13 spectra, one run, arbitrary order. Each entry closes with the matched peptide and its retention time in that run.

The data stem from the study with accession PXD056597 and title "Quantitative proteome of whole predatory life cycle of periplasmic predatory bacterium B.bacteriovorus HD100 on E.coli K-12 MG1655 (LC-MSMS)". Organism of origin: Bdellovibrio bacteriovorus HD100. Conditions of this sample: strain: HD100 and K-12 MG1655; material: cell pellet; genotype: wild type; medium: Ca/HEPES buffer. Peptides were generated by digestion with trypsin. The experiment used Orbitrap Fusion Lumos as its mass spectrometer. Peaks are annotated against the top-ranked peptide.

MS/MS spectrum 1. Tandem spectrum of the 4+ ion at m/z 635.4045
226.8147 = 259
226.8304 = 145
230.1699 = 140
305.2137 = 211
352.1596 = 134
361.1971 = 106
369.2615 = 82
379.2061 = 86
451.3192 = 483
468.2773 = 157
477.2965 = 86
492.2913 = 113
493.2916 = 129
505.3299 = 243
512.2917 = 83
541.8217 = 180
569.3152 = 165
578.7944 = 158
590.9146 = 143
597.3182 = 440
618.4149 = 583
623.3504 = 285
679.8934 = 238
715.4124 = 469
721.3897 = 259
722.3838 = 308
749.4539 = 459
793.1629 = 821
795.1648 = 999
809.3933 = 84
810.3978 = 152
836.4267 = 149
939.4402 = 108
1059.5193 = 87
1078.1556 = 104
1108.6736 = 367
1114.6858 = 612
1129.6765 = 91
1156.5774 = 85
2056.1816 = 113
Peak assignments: 451.3192 -> y1+ +K[+304.2071], 590.9146 -> y5++, 369.2615 -> b1++ +[+304.2071]-K[+304.2071], 477.2965 -> b3++ +SE, 541.8217 -> b4++ +E, 623.3504 -> b5++ +Y, 679.8934 -> b6++ +L, 715.4124 -> b7++ +A, 305.2137 -> cleaved tag
First choice: [+304.2071]-K[+304.2071]SEEYLAILK[+304.2071]K[+304.2071]
Chance of being right: 99%
Eluted at 72.0 min

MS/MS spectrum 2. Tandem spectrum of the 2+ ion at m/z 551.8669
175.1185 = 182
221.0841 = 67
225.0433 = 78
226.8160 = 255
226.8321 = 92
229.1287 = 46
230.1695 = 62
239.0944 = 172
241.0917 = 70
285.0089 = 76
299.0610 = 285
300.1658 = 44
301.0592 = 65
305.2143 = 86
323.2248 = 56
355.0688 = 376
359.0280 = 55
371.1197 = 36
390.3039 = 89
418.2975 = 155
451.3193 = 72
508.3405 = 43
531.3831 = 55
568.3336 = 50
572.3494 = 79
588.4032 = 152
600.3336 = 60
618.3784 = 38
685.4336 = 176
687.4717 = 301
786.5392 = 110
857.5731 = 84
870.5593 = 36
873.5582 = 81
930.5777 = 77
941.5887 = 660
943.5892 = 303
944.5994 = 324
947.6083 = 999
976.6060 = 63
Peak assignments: 175.1185 -> y1+ +R, 572.3494 -> y6+, 685.4336 -> y7+ +L, 418.2975 -> b1+ +[+304.2071]-I, 531.3831 -> b2+ +L, 588.4032 -> b3+ +G, 687.4717 -> b4+ +V, 786.5392 -> b5+ +V, 857.5731 -> b6+ +A, 229.1287 -> y2-NH3+, 300.1658 -> y3-NH3+, 390.3039 -> a1+, 305.2143 -> cleaved tag
First choice: [+304.2071]-ILGVVAAR
Chance of being right: 99%
Eluted at 69.7 min

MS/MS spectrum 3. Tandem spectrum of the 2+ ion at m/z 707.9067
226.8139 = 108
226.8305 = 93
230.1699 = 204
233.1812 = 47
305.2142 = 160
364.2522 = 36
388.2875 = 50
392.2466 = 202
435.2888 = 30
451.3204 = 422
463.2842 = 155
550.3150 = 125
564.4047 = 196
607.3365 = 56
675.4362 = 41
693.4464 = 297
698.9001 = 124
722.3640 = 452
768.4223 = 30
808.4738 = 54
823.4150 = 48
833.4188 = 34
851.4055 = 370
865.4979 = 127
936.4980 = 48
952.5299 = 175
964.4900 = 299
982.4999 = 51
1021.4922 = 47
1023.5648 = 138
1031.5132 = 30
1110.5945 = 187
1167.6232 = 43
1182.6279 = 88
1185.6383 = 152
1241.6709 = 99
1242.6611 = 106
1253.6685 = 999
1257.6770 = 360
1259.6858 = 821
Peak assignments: 451.3204 -> y1+ +K[+304.2071], 564.4047 -> y2+ +L, 693.4464 -> y3+ +E, 808.4738 -> y4+ +D, 865.4979 -> y5+ +G, 952.5299 -> y6+ +S, 1023.5648 -> y7+ +A, 392.2466 -> b1+ +[+304.2071]-S, 463.2842 -> b2+ +A, 550.3150 -> b3+ +S, 607.3365 -> b4+ +G, 722.3640 -> b5+ +D, 851.4055 -> b6+ +E, 964.4900 -> b7+ +L, 675.4362 -> y3-H2O+, 364.2522 -> a1+, 435.2888 -> a2+, 823.4150 -> a6+, 936.4980 -> a7+, 698.9001 -> parent-H2O++, 305.2142 -> cleaved tag
First choice: [+304.2071]-SASGDELK[+304.2071]
Chance of being right: 99%
Eluted at 43.2 min

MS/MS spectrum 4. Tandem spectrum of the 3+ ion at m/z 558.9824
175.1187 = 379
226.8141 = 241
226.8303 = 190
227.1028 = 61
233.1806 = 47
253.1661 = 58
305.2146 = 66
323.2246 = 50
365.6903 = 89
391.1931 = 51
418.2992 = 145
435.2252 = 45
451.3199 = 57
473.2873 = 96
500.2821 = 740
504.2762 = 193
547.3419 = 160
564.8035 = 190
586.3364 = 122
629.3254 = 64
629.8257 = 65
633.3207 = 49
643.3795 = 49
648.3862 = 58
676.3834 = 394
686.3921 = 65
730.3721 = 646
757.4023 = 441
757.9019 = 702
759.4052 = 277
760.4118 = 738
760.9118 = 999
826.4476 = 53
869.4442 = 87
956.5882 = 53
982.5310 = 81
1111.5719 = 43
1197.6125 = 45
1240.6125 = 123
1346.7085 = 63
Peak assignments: 175.1187 -> y1+ +R, 391.1931 -> y3+ +SE, 504.2762 -> y4+ +L, 633.3207 -> y5+ +E, 730.3721 -> y6+ +P, 365.6903 -> y6++, 500.2821 -> y8++ +IR, 564.8035 -> y9++ +E, 629.3254 -> y10++ +E, 418.2992 -> b1+ +[+304.2071]-I, 547.3419 -> b2+ +E, 676.3834 -> b3+ +E, 473.2873 -> b5++ +IR, 586.3364 -> b7++ +PE, 686.3921 -> b9++ +LS, 869.4442 -> y7-NH3+, 435.2252 -> y7-NH3++, 982.5310 -> y8-NH3+, 1111.5719 -> y9-NH3+, 1240.6125 -> y10-NH3+, 648.3862 -> a3+, 227.1028 -> int. PE, 305.2146 -> cleaved tag, 629.8257 -> y10++ iso1
First choice: [+304.2071]-IEEIRPELSER
Chance of being right: 99%
Eluted at 57.6 min

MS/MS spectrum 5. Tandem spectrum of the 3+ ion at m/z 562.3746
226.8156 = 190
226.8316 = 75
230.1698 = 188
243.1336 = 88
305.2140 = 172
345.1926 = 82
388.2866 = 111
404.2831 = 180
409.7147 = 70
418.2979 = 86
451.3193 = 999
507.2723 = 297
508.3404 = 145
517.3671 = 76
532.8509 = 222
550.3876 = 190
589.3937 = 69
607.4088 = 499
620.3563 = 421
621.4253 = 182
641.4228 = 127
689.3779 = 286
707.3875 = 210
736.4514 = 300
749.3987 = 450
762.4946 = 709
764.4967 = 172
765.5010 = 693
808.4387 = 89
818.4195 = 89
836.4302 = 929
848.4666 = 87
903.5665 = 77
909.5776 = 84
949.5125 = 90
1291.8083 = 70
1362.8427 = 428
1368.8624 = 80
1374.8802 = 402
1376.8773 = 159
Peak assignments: 451.3193 -> y1+ +K[+304.2071], 508.3404 -> y2+ +G, 621.4253 -> y3+ +L, 736.4514 -> y4+ +D, 641.4228 -> y6++ +LK[+304.2071], 404.2831 -> b1+ +[+304.2071]-V, 517.3671 -> b2+ +L, 532.8509 -> b4++ +K[+304.2071]D, 589.3937 -> b5++ +L, 305.2140 -> cleaved tag
First choice: [+304.2071]-VLK[+304.2071]DLGK[+304.2071]
Chance of being right: 99%
Probable second peptide in the scan: [+304.2071]-SDLSELEGVK[+304.2071], 3+, precursor 562.33. Ions: 507.2723 -> b2+, 550.3876 -> y2+, 607.4088 -> y3+, 620.3563 -> b3+, 707.3875 -> b4+, 836.4302 -> b5+, 949.5125 -> b6+
Eluted at 65.6 min

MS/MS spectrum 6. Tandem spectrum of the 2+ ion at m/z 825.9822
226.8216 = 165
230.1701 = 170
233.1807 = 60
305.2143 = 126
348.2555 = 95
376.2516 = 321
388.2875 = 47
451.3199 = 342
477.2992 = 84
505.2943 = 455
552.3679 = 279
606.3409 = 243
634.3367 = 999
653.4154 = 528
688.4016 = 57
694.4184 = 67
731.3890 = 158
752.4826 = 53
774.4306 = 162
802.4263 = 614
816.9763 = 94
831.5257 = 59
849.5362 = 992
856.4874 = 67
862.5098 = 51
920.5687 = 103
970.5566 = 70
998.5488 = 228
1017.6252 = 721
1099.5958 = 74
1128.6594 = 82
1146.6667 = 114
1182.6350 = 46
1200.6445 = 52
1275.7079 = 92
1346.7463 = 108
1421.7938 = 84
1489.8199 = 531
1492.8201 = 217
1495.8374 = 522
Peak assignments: 451.3199 -> y1+ +K[+304.2071], 552.3679 -> y2+ +T, 653.4154 -> y3+ +T, 752.4826 -> y4+ +V, 849.5362 -> y5+ +P, 920.5687 -> y6+ +A, 1017.6252 -> y7+ +P, 1146.6667 -> y8+ +E, 1275.7079 -> y9+ +E, 376.2516 -> b1+ +[+304.2071]-A, 505.2943 -> b2+ +E, 634.3367 -> b3+ +E, 731.3890 -> b4+ +P, 802.4263 -> b5+ +A, 998.5488 -> b7+ +PV, 1099.5958 -> b8+ +T, 1200.6445 -> b9+ +T, 831.5257 -> y5-H2O+, 1128.6594 -> y8-H2O+, 1182.6350 -> b9-H2O+, 348.2555 -> a1+, 477.2992 -> a2+, 606.3409 -> a3+, 774.4306 -> a5+, 970.5566 -> a7+, 816.9763 -> parent-H2O++, 305.2143 -> cleaved tag
First choice: [+304.2071]-AEEPAPVTTK[+304.2071]
Chance of being right: 99%
Eluted at 46.7 min

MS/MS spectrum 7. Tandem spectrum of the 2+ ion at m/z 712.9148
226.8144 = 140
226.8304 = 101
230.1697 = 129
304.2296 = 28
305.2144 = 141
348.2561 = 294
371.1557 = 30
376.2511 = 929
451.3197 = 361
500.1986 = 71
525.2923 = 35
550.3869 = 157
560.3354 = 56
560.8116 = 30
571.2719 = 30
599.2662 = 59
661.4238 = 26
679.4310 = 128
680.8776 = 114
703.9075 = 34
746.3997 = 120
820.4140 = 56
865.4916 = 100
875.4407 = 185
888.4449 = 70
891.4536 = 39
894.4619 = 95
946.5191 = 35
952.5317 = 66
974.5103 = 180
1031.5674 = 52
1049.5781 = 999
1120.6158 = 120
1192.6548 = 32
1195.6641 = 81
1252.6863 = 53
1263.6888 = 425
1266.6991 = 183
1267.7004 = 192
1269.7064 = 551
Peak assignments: 451.3197 -> y1+ +K[+304.2071], 550.3869 -> y2+ +V, 679.4310 -> y3+ +E, 865.4916 -> y5+ +GE, 952.5317 -> y6+ +S, 1049.5781 -> y7+ +P, 525.2923 -> y7++, 376.2511 -> b1+ +[+304.2071]-A, 560.3354 -> b3+ +PS, 746.3997 -> b5+ +GE, 875.4407 -> b6+ +E, 974.5103 -> b7+ +V, 661.4238 -> y3-H2O+, 1031.5674 -> y7-H2O+, 348.2561 -> a1+, 946.5191 -> a7+, 703.9075 -> parent-H2O++, 371.1557 -> int. PSGE, 500.1986 -> int. PSGEE, 599.2662 -> int. PSGEEV, 305.2144 -> cleaved tag
First choice: [+304.2071]-APSGEEVK[+304.2071]
Chance of being right: 99%
Eluted at 41.6 min

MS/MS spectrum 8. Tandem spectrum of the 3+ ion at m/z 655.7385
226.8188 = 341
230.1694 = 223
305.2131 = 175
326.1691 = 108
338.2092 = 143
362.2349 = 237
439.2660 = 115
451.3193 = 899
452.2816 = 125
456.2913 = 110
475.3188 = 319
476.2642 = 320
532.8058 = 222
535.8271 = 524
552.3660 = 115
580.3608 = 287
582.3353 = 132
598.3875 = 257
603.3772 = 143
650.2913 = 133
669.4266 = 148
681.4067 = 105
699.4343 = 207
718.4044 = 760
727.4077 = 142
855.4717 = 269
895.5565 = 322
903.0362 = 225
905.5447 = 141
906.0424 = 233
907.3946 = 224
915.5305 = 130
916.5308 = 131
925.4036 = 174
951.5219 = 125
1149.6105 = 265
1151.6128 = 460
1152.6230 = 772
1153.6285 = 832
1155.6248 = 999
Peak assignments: 451.3193 -> y1+ +K[+304.2071], 552.3660 -> y2+ +T, 699.4343 -> y3+ +F, 895.5565 -> y5+ +PV, 535.8271 -> b4++, 305.2131 -> cleaved tag
First choice: [+304.2071]-AFK[+304.2071]DPVFTK[+304.2071]
Chance of being right: 98%
Eluted at 68.2 min

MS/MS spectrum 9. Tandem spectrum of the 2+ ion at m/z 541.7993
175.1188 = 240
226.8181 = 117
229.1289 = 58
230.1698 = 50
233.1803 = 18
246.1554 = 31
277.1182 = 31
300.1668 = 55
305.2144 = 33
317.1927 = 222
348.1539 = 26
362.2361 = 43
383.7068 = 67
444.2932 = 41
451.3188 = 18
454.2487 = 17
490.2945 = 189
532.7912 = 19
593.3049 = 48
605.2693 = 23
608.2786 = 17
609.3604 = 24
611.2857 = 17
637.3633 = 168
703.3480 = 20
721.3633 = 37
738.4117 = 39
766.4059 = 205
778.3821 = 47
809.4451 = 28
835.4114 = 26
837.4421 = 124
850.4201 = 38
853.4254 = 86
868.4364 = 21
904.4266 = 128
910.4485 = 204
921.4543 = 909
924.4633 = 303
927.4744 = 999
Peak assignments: 175.1188 -> y1+ +R, 246.1554 -> y2+ +A, 317.1927 -> y3+ +A, 593.3049 -> y5+ +FE, 721.3633 -> y6+ +Q, 362.2361 -> b1+ +[+304.2071]-G, 490.2945 -> b2+ +Q, 637.3633 -> b3+ +F, 766.4059 -> b4+ +E, 837.4421 -> b5+ +A, 229.1289 -> y2-NH3+, 300.1668 -> y3-NH3+, 703.3480 -> y6-H2O+, 738.4117 -> a4+, 809.4451 -> a5+, 532.7912 -> parent-H2O++, 348.1539 -> int. FEA, 305.2144 -> cleaved tag
First choice: [+304.2071]-GQFEAAR
Chance of being right: 99%
Eluted at 36.0 min

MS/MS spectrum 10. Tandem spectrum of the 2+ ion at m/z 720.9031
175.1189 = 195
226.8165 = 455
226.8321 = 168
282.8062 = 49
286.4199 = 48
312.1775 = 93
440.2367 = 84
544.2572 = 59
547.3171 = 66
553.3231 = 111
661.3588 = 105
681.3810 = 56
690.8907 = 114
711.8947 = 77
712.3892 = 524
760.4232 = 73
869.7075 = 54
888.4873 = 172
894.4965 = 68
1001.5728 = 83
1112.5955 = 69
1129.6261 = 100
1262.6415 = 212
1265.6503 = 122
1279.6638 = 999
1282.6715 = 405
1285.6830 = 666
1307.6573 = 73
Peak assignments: 175.1189 -> y1+ +R, 312.1775 -> y2+ +H, 440.2367 -> y3+ +Q, 553.3231 -> y4+ +L, 681.3810 -> y5+ +Q, 894.4965 -> y7+ +NV, 547.3171 -> b2+ +[+304.2071]-NQ, 661.3588 -> b3+ +N, 760.4232 -> b4+ +V, 888.4873 -> b5+ +Q, 1001.5728 -> b6+ +L, 1129.6261 -> b7+ +Q, 1112.5955 -> b7-NH3+, 711.8947 -> parent-H2O++, 712.3892 -> parent-NH3++
First choice: [+304.2071]-NQNVQLQHR
Chance of being right: 99%
Eluted at 28.1 min

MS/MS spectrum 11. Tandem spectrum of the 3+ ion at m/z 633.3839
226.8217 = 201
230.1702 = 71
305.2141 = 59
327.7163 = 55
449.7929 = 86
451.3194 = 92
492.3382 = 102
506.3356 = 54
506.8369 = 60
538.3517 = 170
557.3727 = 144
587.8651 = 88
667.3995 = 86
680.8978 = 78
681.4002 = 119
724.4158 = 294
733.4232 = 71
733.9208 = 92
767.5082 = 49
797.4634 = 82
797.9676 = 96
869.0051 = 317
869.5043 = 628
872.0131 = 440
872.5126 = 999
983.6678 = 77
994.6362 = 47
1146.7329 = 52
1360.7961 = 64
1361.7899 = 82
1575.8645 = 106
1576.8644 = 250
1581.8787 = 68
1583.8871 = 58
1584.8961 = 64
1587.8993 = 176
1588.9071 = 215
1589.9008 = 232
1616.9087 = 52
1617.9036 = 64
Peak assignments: 451.3194 -> y1+ +K[+304.2071], 538.3517 -> y2+ +S, 667.3995 -> y3+ +E, 724.4158 -> y4+ +G, 449.7929 -> b5++, 506.3356 -> b6++ +L, 587.8651 -> b7++ +Y, 1360.7961 -> b9+ +GE, 680.8978 -> b9++, 557.3727 -> b2-NH3+, 327.7163 -> b3-NH3++, 767.5082 -> b4-NH3+, 994.6362 -> b6-NH3+, 305.2141 -> cleaved tag, 506.8369 -> b6++ iso1, 681.4002 -> b9++ iso1, 1361.7899 -> b9+ iso1
First choice: [+304.2071]-LRPLNLYGESK[+304.2071]
Chance of being right: 99%
Eluted at 65.5 min

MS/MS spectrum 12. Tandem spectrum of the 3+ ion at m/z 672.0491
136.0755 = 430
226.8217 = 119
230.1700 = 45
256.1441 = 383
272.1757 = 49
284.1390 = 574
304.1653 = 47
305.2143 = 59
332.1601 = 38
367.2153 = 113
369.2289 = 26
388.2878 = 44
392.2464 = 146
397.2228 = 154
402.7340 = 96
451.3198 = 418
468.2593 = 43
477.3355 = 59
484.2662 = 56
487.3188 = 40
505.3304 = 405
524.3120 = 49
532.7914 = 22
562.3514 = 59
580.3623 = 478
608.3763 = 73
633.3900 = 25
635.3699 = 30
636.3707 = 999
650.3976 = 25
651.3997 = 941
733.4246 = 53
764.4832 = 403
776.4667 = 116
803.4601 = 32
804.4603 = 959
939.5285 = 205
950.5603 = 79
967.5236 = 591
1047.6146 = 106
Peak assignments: 451.3198 -> y1+ +K[+304.2071], 580.3623 -> y2+ +E, 651.3997 -> y3+ +A, 764.4832 -> y4+ +L, 950.5603 -> y5+ +W, 1047.6146 -> y6+ +P, 524.3120 -> y6++, 392.2464 -> b1+ +[+304.2071]-S, 505.3304 -> b2+ +I, 636.3707 -> b3+ +M, 733.4246 -> b4+ +P, 804.4603 -> b5+ +A, 967.5236 -> b6+ +Y, 562.3514 -> y2-H2O+, 633.3900 -> y3-H2O+, 487.3188 -> b2-H2O+, 477.3355 -> a2+, 608.3763 -> a3+, 776.4667 -> a5+, 939.5285 -> a6+, 256.1441 -> int. PW-CO, 284.1390 -> int. PW, 332.1601 -> int. PAY, 397.2228 -> int. PWL, 468.2593 -> int. PWLA, 136.0755 -> immonium Y, 305.2143 -> cleaved tag
First choice: [+304.2071]-SIMPAYPWLAEK[+304.2071]
Chance of being right: 99%
Eluted at 86.0 min

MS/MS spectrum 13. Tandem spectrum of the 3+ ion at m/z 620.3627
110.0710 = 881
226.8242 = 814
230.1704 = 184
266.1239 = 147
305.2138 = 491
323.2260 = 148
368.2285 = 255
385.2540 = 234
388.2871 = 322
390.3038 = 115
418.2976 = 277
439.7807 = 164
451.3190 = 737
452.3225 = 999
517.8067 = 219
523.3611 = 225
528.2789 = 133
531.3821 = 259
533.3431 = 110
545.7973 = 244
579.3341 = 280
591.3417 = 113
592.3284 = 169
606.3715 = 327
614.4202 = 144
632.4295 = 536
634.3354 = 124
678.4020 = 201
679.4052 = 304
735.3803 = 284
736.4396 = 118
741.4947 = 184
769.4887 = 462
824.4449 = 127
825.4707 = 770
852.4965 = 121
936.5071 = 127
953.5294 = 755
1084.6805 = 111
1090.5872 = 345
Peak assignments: 385.2540 -> y3+ +PLR, 579.3341 -> y5+ +GH, 678.4020 -> y6+ +V, 825.4707 -> y7+ +F, 953.5294 -> y8+ +Q, 1090.5872 -> y9+ +H, 545.7973 -> y9++, 418.2976 -> b1+ +[+304.2071]-I, 531.3821 -> b2+ +L, 632.4295 -> b3+ +T, 769.4887 -> b4+ +H, 517.8067 -> b6++ +HQ, 591.3417 -> b7++ +F, 368.2285 -> y3-NH3+, 936.5071 -> y8-NH3+, 614.4202 -> b3-H2O+, 390.3038 -> a1+, 741.4947 -> a4+, 266.1239 -> int. HQ, 110.0710 -> immonium H, 305.2138 -> cleaved tag
First choice: [+304.2071]-ILTHHQFVGHPLR
Chance of being right: 99%
Eluted at 49.2 min